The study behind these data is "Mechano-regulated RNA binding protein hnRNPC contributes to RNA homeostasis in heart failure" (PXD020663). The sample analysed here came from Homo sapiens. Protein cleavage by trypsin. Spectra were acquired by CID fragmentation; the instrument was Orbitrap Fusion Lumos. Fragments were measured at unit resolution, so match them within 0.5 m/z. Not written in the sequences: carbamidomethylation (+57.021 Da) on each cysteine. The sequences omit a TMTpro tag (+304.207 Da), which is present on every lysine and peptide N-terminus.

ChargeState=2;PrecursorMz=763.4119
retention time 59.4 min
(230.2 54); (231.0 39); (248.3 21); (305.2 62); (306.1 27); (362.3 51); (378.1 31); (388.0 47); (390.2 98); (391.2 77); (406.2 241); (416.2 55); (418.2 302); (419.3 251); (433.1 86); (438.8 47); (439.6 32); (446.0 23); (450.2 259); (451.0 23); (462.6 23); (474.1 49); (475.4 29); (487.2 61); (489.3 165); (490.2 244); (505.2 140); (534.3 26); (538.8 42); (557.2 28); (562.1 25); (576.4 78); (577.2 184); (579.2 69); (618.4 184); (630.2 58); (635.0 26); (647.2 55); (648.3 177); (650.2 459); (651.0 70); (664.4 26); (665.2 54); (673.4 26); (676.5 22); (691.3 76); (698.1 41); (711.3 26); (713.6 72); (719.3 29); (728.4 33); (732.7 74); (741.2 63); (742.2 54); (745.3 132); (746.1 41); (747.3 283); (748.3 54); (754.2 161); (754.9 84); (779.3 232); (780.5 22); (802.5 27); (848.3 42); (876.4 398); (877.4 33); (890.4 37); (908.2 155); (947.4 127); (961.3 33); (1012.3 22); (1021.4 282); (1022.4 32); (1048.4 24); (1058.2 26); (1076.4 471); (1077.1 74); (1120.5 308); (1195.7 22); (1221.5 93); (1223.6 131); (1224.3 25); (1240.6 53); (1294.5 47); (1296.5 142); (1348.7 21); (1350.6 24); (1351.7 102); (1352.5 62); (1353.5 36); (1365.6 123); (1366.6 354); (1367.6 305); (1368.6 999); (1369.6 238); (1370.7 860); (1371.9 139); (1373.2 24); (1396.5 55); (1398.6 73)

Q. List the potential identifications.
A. TVLEEAEFQR (99%)

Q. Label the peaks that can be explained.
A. 1076.4 is b7 | 650.2 is y5 | 876.4 is b5 | 1120.5 is y9 | 747.3 is b4 | 1021.4 is y8 | 450.2 is y3 | 406.2 is b1 | 779.3 is y6 | 618.4 is b3 | 754.2 is prec-H2O++ | 908.2 is y7 | 505.2 is b2 | 1223.6 is b8 | 947.4 is b6 | 1351.7 is b9 | 390.2 is y6++ | 433.1 is y3-NH3 | 651.0 is y5 13C | 579.2 is y4 | 487.2 is b2-H2O | 748.3 is b4 13C | 890.4 is y7-H2O | 877.4 is b5 13C | 1022.4 is y8 13C | 378.1 is a1 | 719.3 is a4 | 451.0 is y3 13C

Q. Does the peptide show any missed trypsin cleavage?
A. None were missed.

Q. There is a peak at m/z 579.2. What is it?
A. Assignment for m/z 579.2: y4, i.e. the last 4 residues (EFQR), charge 1+.

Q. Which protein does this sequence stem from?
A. Myomesin-2 (MYOM2, P54296), residues 1112 to 1121.